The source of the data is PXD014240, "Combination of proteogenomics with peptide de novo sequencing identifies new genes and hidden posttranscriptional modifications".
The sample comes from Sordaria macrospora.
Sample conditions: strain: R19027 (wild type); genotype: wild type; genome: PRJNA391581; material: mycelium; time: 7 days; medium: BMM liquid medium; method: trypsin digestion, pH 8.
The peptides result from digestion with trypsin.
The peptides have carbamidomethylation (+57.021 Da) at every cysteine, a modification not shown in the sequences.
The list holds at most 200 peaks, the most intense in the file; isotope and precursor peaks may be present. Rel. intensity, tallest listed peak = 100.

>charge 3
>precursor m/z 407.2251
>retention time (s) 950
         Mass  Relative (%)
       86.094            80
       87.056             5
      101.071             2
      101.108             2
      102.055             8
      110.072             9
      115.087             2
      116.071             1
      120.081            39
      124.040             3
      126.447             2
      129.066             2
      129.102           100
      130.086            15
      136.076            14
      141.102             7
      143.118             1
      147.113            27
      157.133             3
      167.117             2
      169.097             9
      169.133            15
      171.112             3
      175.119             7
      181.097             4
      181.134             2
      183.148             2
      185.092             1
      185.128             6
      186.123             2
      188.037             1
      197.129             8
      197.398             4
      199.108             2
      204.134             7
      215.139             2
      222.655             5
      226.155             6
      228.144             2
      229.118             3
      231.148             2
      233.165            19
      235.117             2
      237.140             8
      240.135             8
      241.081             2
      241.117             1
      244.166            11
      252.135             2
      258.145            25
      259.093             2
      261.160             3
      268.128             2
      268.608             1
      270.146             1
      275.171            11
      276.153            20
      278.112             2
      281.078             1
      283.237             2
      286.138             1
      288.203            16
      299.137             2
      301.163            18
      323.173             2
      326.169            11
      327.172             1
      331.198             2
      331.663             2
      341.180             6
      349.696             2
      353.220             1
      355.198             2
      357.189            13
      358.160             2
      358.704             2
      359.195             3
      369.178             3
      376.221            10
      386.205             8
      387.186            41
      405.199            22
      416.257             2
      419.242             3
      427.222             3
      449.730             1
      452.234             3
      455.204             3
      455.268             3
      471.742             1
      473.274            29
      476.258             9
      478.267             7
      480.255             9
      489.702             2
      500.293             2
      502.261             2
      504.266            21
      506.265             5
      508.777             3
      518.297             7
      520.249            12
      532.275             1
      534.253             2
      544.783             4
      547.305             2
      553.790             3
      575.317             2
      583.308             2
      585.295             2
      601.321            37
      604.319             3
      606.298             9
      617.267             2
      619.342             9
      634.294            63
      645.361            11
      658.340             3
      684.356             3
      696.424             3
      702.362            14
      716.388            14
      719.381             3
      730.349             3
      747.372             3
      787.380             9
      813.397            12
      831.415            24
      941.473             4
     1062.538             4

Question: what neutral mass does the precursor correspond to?
Multiplying (m/z − 1.00728) by 3 gives a neutral mass of 1218.653 Da.

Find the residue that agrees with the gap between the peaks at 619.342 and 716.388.
Subtraction gives 97.046, which matches the residue mass of proline (P) (97.053).

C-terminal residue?
That is lysine (K).

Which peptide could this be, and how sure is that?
{"LFKETPVEEK": "secure"}

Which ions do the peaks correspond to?
147.113 [y1], 276.153 [y2], 405.199 [y3], 504.266 [y4], 601.321 [y5], 301.163 [y5²⁺], 702.362 [y6], 831.415 [y7], 480.255 [y8²⁺], 553.790 [y9²⁺], 261.160 [b2], 518.297 [b4], 619.342 [b5], 716.388 [b6], 358.704 [b6²⁺], 129.102 [y1-H2O], 130.086 [y1-NH3], 258.145 [y2-H2O], 387.186 [y3-H2O], 583.308 [y5-H2O], 684.356 [y6-H2O], 813.397 [y7-H2O], 471.742 [y8-NH3²⁺], 544.783 [y9-H2O²⁺], 186.123 [b3-H2O²⁺], 500.293 [b4-H2O], 349.696 [b6-H2O²⁺], 233.165 [a2], 169.133 [int PV-CO], 171.112 [int TP-CO], 181.097 [int TP-H2O], 197.129 [int PV], 199.108 [int TP], 229.118 [int VE], 241.081 [int EE-H2O], 259.093 [int EE], 326.169 [int PVE], 341.180 [int KET-H2O], 358.160 [int VEE], 359.195 [int KET], 427.222 [int ETPV], 86.094 [immonium L/I], 101.108 [immonium K], 102.055 [immonium E], 120.081 [immonium F], 327.172 [int PVE isotope]
Looks chimeric with: SM(ox)REPGAGPFR (3+), giving 175.119 [y1], 419.242 [y3], 476.258 [y4], 604.319 [y6], 617.267 [b5]